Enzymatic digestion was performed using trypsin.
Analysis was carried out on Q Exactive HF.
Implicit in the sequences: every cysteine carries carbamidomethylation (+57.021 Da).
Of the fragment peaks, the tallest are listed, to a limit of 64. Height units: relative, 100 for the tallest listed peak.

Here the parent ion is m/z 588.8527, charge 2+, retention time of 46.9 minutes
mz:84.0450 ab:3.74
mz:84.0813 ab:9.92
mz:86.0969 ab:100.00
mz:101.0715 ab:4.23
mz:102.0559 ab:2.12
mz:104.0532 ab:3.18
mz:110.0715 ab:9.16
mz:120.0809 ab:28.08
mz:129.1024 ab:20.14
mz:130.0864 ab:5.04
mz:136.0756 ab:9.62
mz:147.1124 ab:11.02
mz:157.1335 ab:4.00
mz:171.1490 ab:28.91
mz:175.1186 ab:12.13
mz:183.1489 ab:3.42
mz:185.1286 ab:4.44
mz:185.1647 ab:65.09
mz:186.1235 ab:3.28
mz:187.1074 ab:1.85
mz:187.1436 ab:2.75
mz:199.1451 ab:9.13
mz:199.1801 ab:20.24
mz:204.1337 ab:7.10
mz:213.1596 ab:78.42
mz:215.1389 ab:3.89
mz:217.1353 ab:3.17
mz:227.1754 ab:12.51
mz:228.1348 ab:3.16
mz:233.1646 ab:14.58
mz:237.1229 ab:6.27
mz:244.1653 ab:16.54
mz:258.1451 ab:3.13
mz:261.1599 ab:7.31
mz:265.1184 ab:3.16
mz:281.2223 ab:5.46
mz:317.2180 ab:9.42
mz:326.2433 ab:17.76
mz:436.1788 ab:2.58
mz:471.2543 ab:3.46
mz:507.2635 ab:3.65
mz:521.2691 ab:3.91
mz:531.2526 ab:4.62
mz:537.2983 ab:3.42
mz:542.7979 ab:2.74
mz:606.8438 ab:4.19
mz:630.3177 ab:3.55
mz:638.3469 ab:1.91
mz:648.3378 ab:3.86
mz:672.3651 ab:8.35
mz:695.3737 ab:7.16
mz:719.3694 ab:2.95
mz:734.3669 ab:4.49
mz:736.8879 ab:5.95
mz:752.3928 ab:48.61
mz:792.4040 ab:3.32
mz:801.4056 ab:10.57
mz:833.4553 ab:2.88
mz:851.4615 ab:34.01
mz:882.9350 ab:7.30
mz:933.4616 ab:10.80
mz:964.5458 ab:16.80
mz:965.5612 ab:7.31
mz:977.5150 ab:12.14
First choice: VLIVGGTGYLGK
Assignment confidence: 0.50
Alternatives: VLIVGGTGYIGK (0.50)
Leucine and isoleucine cannot be told apart here.
Precursor neutral mass: 1175.691 Da
Peak annotations, assuming the first:
84.0813  Imm-K-NH3
86.0969  Imm-L/I
129.1024  y1-H2O+
130.0864  y1-NH3+
136.0756  Imm-Y
147.1124  y1+
185.1647  a2+
186.1235  y2-H2O+
187.1074  y2-NH3+
199.1801  int LI-CO
204.1337  y2+
213.1596  b2+
227.1754  int LI
317.2180  y3+
326.2433  b3+
537.2983  y5+
638.3469  y6+
695.3737  y7+
752.3928  y8+
833.4553  y9-H2O+
851.4615  y9+
964.5458  y10+